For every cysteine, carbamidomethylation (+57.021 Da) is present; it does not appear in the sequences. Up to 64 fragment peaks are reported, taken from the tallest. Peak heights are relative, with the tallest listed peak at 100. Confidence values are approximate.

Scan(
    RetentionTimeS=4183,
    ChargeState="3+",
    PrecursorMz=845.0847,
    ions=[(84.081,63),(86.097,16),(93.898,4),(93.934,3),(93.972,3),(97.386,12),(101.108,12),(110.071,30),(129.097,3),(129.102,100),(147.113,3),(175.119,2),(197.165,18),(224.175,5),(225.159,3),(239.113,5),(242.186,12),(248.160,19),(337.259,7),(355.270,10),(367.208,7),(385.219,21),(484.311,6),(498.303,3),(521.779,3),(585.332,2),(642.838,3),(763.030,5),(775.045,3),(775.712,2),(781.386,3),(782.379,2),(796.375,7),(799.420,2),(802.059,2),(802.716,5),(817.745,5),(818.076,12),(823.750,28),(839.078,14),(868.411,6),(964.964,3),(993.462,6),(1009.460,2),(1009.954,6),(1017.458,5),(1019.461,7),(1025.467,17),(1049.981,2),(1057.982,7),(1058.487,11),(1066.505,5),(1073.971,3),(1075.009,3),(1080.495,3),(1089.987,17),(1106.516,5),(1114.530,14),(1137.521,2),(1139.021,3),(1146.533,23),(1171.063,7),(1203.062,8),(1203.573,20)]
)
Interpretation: KLLEGEESRLESGM[Oxidation]QNMSIHTK - leaning, 65%; KLLEGEESRLESGMQNM[Oxidation]SIHTK - doubtful, 30%
Same sequence; the site is what is uncertain.
Species: Homo sapiens
Matched peaks, taking the likeliest candidate:
* 147.113 = y1
* 248.160 = y2
* 385.219 = y3
* 498.303 = y4
* 585.332 = y5
* 1025.467 = y18++
* 1089.987 = y19++
* 1146.533 = y20++
* 1203.062 = y21++
* 242.186 = b2
* 355.270 = b3
* 484.311 = b4
* 799.420 = b7
* 521.779 = b9++
* 642.838 = b11++
* 1075.009 = b19++
* 129.102 = y1-H2O
* 367.208 = y3-H2O
* 993.462 = y18-CH4SO++
* 1114.530 = y20-CH4SO++
* 1137.521 = y20-H2O++
* 224.175 = b2-H2O
* 225.159 = b2-NH3
* 337.259 = b3-H2O
* 1009.460 = b18-H2O++
* 1009.954 = b18-NH3++
* 1066.505 = b19-NH3++
* 101.108 = a1
* 823.750 = prec-CH4SO+++
* 839.078 = prec-H2O+++
* 239.113 = int. HT
* 84.081 = K-NH3 immonium
* 86.097 = L/I immonium
* 110.071 = H immonium
* 1203.573 = y21++ M+1

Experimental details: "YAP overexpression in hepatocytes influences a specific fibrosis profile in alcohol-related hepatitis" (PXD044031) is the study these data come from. The sample derives from Homo sapiens. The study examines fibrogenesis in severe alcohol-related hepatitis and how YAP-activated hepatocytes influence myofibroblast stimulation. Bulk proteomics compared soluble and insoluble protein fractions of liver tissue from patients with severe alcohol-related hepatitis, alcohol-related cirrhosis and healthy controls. The sample: material: liver tissue; extract: insoluble fraction (RIPA pellet re-extraction). Proteins were proteolysed with trypsin. Which instrument and fragmentation? Q Exactive Plus and HCD.